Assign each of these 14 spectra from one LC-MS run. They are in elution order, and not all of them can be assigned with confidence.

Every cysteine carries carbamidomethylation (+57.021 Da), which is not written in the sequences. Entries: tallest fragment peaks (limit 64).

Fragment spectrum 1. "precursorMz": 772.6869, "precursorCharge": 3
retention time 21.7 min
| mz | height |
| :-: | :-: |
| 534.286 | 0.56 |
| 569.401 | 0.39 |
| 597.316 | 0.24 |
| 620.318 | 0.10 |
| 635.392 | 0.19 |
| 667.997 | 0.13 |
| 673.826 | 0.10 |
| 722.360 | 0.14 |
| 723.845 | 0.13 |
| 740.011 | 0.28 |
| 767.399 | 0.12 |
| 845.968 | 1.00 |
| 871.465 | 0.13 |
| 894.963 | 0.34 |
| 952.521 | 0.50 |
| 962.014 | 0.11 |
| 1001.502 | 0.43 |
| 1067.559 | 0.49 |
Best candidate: SESGS(ph)PSAGGHSKPPHS(ph)PLVLK 50%; or SES(ph)GSPSAGGHSKPPHS(ph)PLVLK 10%
Precursor neutral mass: 2315.039 Da
Peaks accounted for, taking the likeliest candidate: {"569.401": "y5", "1067.559": "y9", "534.286": "y9^2+", "767.399": "y14^2+", "894.963": "y17^2+", "845.968": "y17-H3PO4^2+", "1001.502": "y20-H3PO4^2+"}

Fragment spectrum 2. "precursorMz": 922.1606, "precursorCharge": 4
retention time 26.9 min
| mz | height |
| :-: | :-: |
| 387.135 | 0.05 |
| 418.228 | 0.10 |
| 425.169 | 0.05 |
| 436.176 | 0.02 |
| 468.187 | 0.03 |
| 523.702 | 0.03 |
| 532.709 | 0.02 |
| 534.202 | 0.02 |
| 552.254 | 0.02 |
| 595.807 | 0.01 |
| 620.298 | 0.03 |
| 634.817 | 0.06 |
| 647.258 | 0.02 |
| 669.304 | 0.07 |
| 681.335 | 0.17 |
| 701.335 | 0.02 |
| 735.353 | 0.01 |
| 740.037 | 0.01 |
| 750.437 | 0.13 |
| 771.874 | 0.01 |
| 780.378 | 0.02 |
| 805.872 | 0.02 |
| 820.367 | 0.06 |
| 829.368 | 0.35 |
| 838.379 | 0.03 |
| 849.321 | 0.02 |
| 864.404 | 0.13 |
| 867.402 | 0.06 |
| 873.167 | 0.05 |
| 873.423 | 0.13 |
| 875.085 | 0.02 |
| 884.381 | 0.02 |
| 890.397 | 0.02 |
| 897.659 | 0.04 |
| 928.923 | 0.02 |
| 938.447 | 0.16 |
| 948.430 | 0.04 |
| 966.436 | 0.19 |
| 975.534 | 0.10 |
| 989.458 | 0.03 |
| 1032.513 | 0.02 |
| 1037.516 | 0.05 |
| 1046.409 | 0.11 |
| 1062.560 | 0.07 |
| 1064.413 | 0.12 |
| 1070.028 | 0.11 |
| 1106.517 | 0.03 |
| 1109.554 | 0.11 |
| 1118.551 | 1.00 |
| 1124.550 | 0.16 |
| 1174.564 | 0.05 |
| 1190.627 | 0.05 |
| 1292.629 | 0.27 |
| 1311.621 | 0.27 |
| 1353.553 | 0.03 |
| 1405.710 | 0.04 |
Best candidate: RHS(ph)SVSDSQPCEPPSVGTEYSQGASPQPQHQLK 45%; or RHSS(ph)VSDSQPCEPPSVGTEYSQGASPQPQHQLK 30%; or RHSSVS(ph)DSQPCEPPSVGTEYSQGASPQPQHQLK 15%
Protein's organism: Homo sapiens
Precursor neutral mass: 3684.613 Da
Peaks accounted for, taking the likeliest candidate: {"750.437": "y6", "975.534": "y8", "1062.560": "y9", "1190.627": "y11", "595.807": "y11^2+", "1405.710": "y13", "681.335": "y19^3+", "1070.028": "y20^2+", "1118.551": "y21^2+", "1311.621": "y24^2+", "647.258": "b5", "849.321": "b7", "425.169": "b7^2+", "1064.413": "b9", "532.709": "b9^2+", "1109.554": "y21-H2O^2+", "1174.564": "y22-NH3^2+", "838.379": "b8-H3PO4", "966.436": "b9-H3PO4", "1046.409": "b9-H2O", "523.702": "b9-H2O^2+", "897.659": "p-H3PO4^4+", "387.135": "internal-PCE"}

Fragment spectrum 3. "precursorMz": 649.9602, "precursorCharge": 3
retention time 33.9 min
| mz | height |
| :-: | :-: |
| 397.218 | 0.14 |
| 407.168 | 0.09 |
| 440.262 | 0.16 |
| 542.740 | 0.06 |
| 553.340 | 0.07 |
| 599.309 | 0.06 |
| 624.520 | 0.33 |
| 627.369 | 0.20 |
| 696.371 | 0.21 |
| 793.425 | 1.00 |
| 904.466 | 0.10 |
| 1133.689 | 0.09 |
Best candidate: MGSKS(ph)PGNTSQPPAFFSK 40%; or MGS(ph)KSPGNTSQPPAFFSK 10%; or MGSKSPGNTS(ph)QPPAFFSK 5%; or MGSKSPGNT(ph)SQPPAFFSK 5%
Precursor neutral mass: 1946.859 Da
Peaks accounted for, taking the likeliest candidate: {"599.309": "y5", "696.371": "y6", "793.425": "y7", "397.218": "y7^2+", "904.466": "y8-NH3"}

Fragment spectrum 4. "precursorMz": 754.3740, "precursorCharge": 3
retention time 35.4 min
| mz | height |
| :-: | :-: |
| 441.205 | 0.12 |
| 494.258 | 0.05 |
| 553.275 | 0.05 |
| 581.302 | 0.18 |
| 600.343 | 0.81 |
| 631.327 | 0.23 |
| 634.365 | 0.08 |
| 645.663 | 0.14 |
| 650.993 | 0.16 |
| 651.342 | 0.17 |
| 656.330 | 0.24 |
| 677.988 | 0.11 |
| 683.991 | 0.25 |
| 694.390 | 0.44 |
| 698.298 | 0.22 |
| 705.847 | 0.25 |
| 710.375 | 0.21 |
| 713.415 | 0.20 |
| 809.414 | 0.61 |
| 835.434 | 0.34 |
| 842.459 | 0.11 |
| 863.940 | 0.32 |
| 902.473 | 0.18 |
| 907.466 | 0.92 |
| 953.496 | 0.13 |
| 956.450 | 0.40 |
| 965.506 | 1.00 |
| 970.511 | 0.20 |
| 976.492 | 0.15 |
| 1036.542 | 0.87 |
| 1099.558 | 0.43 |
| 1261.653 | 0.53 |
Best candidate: LVHSGPGKGS(ph)PQAGVDLSFATR 90%
Calculated monoisotopic mass: 2260.1001 Da
Mass error: +0.0 ppm
Bonds covered: 7 of 21
Protein's organism: Homo sapiens
Precursor neutral mass: 2260.100 Da
Peaks accounted for: {"581.302": "y5", "694.390": "y6", "809.414": "y7", "965.506": "y9", "1036.542": "y10", "1261.653": "y12", "631.327": "y12^2+", "956.450": "y19^2+", "863.940": "y18-H3PO4^2+", "907.466": "y19-H3PO4^2+", "835.434": "b18-H3PO4^2+"}

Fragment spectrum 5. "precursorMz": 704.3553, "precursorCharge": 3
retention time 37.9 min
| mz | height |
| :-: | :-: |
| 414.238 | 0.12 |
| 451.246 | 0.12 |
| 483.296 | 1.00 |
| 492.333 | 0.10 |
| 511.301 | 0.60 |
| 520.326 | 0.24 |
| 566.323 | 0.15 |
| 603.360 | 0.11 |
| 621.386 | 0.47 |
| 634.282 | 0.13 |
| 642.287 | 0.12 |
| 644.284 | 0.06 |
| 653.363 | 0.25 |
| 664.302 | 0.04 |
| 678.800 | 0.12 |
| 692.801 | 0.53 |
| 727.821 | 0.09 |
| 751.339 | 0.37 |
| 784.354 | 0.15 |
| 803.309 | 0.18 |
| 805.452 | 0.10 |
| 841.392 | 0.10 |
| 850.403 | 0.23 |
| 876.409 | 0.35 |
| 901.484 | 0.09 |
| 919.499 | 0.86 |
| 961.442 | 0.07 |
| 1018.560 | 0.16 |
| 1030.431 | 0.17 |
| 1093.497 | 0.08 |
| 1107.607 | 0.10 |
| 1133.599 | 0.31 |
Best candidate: LGLHVTPSNVDQVST(ph)PPAAK 85%
Calculated monoisotopic mass: 2110.0460 Da
Mass error: -0.9 ppm
Bonds covered: 9 of 19
Protein's organism: Homo sapiens
Precursor neutral mass: 2110.044 Da
Peaks accounted for: {"483.296": "y5", "664.302": "y6", "751.339": "y7", "850.403": "y8", "1093.497": "y10", "520.326": "b5", "805.452": "b8", "919.499": "b9", "1018.560": "b10", "1133.599": "b11", "566.323": "y6-H3PO4", "653.363": "y7-H3PO4", "961.442": "y9-NH3", "603.360": "b6-H2O", "901.484": "b9-H2O", "451.246": "b9-H2O^2+", "492.333": "a5"}

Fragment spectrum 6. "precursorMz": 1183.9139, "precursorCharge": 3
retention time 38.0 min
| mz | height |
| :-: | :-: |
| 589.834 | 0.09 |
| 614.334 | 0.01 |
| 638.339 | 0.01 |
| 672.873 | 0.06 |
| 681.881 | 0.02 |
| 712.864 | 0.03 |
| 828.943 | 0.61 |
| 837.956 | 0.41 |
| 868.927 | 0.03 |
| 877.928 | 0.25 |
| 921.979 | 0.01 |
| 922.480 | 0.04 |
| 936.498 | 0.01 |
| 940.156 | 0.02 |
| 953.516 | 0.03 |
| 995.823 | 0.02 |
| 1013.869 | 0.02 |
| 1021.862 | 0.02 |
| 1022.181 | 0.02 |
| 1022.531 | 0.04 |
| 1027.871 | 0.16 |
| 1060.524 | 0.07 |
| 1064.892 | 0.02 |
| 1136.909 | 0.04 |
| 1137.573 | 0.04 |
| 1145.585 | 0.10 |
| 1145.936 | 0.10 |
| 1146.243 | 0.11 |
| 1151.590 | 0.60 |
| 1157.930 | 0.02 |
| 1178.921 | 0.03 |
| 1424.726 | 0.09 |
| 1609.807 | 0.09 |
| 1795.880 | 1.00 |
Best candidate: WGQPPSPTPVPRPPDADPNTPS(ph)PKPLEGRPER 40%; or WGQPPSPTPVPRPPDADPNT(ph)PSPKPLEGRPER 15%
Precursor neutral mass: 3548.720 Da
Peaks accounted for, taking the likeliest candidate: {"614.334": "y5", "953.516": "y8", "589.834": "y10^2+", "877.928": "y15^2+", "1609.807": "b15", "1795.880": "b17", "672.873": "y12-H3PO4^2+", "828.943": "y15-H3PO4^2+", "868.927": "y15-H2O^2+", "921.979": "y17-H3PO4^2+"}

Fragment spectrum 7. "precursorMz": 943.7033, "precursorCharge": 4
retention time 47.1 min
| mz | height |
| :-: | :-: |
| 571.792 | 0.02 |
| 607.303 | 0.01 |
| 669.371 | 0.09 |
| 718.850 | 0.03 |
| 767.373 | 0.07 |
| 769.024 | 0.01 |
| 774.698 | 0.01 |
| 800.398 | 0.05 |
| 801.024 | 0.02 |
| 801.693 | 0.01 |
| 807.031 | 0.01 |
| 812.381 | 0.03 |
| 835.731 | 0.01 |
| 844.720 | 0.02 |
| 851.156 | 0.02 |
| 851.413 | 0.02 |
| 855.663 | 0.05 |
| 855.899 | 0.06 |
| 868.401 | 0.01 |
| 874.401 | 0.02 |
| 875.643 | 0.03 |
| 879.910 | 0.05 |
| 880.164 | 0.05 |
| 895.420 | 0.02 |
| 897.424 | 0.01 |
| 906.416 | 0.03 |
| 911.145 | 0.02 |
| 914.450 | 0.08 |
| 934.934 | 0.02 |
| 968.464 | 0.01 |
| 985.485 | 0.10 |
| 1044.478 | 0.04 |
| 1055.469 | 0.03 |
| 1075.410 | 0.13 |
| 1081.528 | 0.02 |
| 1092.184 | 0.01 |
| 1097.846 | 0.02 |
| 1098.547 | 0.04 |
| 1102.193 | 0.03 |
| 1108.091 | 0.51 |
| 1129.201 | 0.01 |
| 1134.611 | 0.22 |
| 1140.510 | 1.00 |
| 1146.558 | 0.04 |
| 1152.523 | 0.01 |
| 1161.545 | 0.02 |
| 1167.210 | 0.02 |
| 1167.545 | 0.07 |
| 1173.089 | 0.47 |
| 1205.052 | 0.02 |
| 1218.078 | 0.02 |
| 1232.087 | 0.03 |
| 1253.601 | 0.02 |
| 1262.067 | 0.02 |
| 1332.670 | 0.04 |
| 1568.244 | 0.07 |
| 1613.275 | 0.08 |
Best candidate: AAIPPPVYEEQDRPRS(ph)PTGPSNSFLANMGGTVAHK 35%; or AAIPPPVY(ph)EEQDRPRSPTGPSNSFLANMGGTVAHK 10%; or AAIPPPVYEEQDRPRSPT(ph)GPSNSFLANMGGTVAHK 10%; or AAIPPPVYEEQDRPRSPTGPS(ph)NSFLANMGGTVAHK 5%
Precursor neutral mass: 3770.784 Da
Peaks accounted for, taking the likeliest candidate: {"669.371": "y7", "800.398": "y8", "914.450": "y9", "985.485": "y10", "1332.670": "y13", "767.373": "y15^2+", "1613.275": "y29^2+", "1140.510": "y31^3+", "879.910": "y32^4+", "897.424": "y9-NH3", "968.464": "y10-NH3", "1081.528": "y11-NH3", "934.934": "b16-H2O^2+", "880.164": "y32^4+ isotope"}

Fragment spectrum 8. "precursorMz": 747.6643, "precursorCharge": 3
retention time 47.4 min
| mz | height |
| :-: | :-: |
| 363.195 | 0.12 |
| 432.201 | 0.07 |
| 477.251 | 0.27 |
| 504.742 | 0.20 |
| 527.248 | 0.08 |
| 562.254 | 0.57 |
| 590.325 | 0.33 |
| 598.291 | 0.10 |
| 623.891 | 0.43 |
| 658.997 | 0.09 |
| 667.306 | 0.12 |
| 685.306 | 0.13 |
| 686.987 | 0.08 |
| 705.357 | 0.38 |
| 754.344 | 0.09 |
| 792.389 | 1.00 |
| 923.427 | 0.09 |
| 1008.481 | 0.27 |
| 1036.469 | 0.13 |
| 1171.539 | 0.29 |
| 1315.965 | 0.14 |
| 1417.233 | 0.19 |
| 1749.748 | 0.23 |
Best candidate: LSPPSSSAASSYS(ph)FSDLNSTR 85%
Calculated monoisotopic mass: 2239.9634 Da
Mass error: +3.4 ppm
Bonds covered: 5 of 20
Protein's organism: Homo sapiens
Precursor neutral mass: 2239.971 Da
Peaks accounted for: {"363.195": "y3", "477.251": "y4", "590.325": "y5", "705.357": "y6", "792.389": "y7", "1008.481": "y9-H3PO4", "504.742": "y9-H3PO4^2+", "1171.539": "y10-H3PO4", "923.427": "y18-H3PO4^2+", "527.248": "internal-PPSSSA"}

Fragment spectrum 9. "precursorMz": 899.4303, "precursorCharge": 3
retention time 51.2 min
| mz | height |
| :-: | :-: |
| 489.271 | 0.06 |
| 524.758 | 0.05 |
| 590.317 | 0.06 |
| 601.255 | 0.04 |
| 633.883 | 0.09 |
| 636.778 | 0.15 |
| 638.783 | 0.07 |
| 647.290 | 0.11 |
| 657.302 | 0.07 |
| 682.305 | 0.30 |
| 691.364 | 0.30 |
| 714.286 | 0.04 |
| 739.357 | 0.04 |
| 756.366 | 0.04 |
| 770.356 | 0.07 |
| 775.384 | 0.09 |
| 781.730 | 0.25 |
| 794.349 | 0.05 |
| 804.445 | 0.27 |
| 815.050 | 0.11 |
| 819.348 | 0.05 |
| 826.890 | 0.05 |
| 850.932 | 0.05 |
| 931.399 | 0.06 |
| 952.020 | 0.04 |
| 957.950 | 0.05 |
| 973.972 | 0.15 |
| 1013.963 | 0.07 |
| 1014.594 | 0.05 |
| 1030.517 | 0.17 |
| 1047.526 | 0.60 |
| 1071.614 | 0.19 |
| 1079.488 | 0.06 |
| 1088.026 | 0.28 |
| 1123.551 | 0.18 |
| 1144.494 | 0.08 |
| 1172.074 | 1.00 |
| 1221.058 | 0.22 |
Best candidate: ALAPADLMEHHS(ph)GSQGPLLTTGDLGK 45%; or ALAPADLMEHHSGS(ph)QGPLLTTGDLGK 45%
Protein's organism: Homo sapiens
Precursor neutral mass: 2695.269 Da
Peaks accounted for, taking the likeliest candidate: {"489.271": "y5", "590.317": "y6", "691.364": "y7", "804.445": "y8", "1014.594": "y10", "1071.614": "y11", "1079.488": "y20^2+", "1221.058": "y23^2+", "973.972": "y19-H3PO4^2+", "1013.963": "y19-H2O^2+", "1030.517": "y20-H3PO4^2+", "1088.026": "y21-H3PO4^2+", "1123.551": "y22-H3PO4^2+", "1172.074": "y23-H3PO4^2+"}

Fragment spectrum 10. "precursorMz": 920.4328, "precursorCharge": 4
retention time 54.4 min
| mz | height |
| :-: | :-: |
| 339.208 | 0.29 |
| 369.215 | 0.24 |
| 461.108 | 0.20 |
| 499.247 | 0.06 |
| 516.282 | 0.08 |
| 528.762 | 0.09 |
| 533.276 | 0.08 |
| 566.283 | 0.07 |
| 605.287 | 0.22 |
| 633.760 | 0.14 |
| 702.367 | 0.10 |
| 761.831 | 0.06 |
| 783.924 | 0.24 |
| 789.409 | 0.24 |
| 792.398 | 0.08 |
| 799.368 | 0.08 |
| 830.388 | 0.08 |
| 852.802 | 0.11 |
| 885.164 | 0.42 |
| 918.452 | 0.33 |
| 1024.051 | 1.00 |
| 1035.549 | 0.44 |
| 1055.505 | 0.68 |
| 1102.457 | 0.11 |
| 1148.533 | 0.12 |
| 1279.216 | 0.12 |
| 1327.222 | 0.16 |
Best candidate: RLS(ph)PAPQLGPSSDAHTSYYSESLVHESWFPPR 60%
Precursor neutral mass: 3677.702 Da
Peaks accounted for: {"702.367": "y5", "789.409": "y6", "918.452": "y7", "1055.505": "y8", "605.287": "b5", "830.388": "b7", "339.208": "b3-H3PO4"}

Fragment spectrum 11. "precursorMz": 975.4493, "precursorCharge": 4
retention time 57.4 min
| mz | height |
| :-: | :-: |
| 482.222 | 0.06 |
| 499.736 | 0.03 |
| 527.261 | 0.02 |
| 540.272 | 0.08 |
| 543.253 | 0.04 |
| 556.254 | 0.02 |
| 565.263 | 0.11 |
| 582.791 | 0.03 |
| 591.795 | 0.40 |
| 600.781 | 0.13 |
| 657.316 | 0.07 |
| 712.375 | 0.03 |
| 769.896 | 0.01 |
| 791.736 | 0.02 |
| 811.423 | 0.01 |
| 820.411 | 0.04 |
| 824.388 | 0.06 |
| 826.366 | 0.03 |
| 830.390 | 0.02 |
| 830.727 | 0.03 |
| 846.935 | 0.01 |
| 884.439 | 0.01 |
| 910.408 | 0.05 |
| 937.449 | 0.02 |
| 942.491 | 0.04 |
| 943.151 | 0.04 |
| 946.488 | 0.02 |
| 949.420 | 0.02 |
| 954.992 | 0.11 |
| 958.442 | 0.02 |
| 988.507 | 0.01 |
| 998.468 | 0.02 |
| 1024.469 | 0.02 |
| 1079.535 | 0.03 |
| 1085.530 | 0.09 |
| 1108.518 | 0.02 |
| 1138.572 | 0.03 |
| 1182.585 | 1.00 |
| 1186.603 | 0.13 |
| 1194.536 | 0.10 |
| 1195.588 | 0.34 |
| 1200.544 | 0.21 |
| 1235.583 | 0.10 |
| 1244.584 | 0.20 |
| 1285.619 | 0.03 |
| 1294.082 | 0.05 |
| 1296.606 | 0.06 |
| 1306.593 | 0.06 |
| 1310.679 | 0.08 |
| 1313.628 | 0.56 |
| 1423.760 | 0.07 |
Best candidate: KHNLFEDNMALPSES(ph)VSS(ph)LTDLKPPTGSNQASPAR 15%; or KHNLFEDNMALPSES(ph)VS(ph)SLTDLKPPTGSNQASPAR 15%; or KHNLFEDNMALPS(ph)ESVSS(ph)LTDLKPPTGSNQASPAR 15%; or KHNLFEDNMALPS(ph)ESVS(ph)SLTDLKPPTGSNQASPAR 15%
Precursor neutral mass: 3897.768 Da
Peaks accounted for, taking the likeliest candidate: {"1085.530": "y11", "1182.585": "y12", "591.795": "y12^2+", "1310.679": "y13", "1423.760": "y14", "769.896": "y15^2+", "998.468": "b8", "499.736": "b8^2+", "1200.544": "b10", "600.781": "b10^2+", "1313.628": "b11", "657.316": "b11^2+", "582.791": "y12-H2O^2+", "811.423": "y16-H2O^2+", "954.992": "y19-H3PO4^2+", "1244.584": "y24-H3PO4^2+", "556.254": "b9-H2O^2+", "1296.606": "b11-NH3"}

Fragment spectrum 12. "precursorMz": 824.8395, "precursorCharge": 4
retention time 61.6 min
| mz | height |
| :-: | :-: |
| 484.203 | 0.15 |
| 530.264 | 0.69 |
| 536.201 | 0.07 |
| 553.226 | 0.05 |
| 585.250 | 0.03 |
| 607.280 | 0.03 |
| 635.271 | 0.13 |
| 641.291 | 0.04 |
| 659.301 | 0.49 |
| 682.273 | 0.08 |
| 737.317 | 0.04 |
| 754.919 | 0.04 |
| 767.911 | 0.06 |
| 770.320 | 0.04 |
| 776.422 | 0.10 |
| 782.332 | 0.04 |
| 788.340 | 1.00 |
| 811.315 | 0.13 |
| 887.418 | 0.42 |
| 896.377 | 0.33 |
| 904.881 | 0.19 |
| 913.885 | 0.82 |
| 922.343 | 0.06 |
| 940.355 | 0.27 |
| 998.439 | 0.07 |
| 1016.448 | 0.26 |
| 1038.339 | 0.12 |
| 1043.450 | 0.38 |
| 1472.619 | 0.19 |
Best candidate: YQDEVFGGFVTEPQEES(ph)EEEVEEPEER 85%
Calculated monoisotopic mass: 3295.3242 Da
Mass error: +1.4 ppm
Bonds covered: 10 of 26
Protein's organism: Homo sapiens
Precursor neutral mass: 3295.329 Da
Peaks accounted for: {"530.264": "y4", "659.301": "y5", "788.340": "y6", "887.418": "y7", "1016.448": "y8", "536.201": "b4", "635.271": "b5", "782.332": "b6", "896.377": "b8", "1043.450": "b9", "641.291": "y5-H2O", "770.320": "y6-H2O", "998.439": "y8-H2O", "1472.619": "y12-H3PO4", "913.885": "y15-H3PO4^2+", "484.203": "internal-EPQE"}

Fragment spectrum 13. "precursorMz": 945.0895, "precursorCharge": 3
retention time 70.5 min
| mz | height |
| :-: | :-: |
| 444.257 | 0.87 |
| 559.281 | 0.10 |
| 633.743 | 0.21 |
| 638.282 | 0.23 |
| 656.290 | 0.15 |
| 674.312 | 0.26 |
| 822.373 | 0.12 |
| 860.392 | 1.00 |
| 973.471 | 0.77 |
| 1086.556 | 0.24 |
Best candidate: QTVPDVNTEPS(ph)QNEQIIWDDPTAR 40%; or QT(ph)VPDVNTEPSQNEQIIWDDPTAR 25%; or QTVPDVNT(ph)EPSQNEQIIWDDPTAR 25%
Protein's organism: Homo sapiens
Precursor neutral mass: 2832.247 Da
Peaks accounted for, taking the likeliest candidate: {"444.257": "y4", "559.281": "y5", "674.312": "y6", "860.392": "y7", "973.471": "y8", "1086.556": "y9", "656.290": "y6-H2O"}

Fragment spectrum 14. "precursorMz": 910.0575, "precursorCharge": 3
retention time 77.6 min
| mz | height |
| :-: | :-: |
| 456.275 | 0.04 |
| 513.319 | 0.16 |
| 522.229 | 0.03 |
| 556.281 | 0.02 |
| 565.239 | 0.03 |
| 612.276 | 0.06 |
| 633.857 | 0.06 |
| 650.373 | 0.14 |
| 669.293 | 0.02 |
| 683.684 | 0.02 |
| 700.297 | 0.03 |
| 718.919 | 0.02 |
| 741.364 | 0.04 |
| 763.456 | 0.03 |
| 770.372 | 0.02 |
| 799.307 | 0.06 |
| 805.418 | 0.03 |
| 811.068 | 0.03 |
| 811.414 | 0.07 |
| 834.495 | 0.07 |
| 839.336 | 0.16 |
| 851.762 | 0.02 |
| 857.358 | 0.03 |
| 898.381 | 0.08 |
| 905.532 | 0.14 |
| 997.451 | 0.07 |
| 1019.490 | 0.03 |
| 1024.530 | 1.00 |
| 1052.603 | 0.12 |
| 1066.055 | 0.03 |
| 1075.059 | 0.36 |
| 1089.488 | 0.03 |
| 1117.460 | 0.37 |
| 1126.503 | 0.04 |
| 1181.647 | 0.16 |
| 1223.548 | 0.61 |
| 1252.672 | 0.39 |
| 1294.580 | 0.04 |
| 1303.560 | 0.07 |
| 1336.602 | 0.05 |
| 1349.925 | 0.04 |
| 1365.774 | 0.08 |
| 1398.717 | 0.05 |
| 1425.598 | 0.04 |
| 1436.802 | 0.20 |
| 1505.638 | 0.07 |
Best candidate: RDS(ph)FIGTPYWMAPEVVMCETMK 45%; or RDSFIGT(ph)PYWMAPEVVMCETMK 45%
Protein's organism: Homo sapiens
Precursor neutral mass: 2727.151 Da
Peaks accounted for, taking the likeliest candidate: {"799.307": "y6", "898.381": "y7", "997.451": "y8", "1126.503": "y9", "1223.548": "y10", "612.276": "y10^2+", "1294.580": "y11", "1425.598": "y12", "857.358": "b7", "1117.460": "b9", "1303.560": "b10", "1505.638": "b12", "839.336": "b7-H2O", "1019.490": "b9-H3PO4", "1336.602": "b11-H3PO4", "556.281": "internal-PEVVM"}

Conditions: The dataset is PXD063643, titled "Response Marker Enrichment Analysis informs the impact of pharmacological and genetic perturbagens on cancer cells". The specimen is from Homo sapiens. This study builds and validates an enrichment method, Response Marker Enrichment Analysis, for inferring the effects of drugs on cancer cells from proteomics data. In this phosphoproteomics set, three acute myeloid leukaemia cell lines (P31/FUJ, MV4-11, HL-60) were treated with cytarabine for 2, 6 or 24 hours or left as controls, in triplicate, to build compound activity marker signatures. Protein cleavage by trypsin. Source instrument: Q Exactive.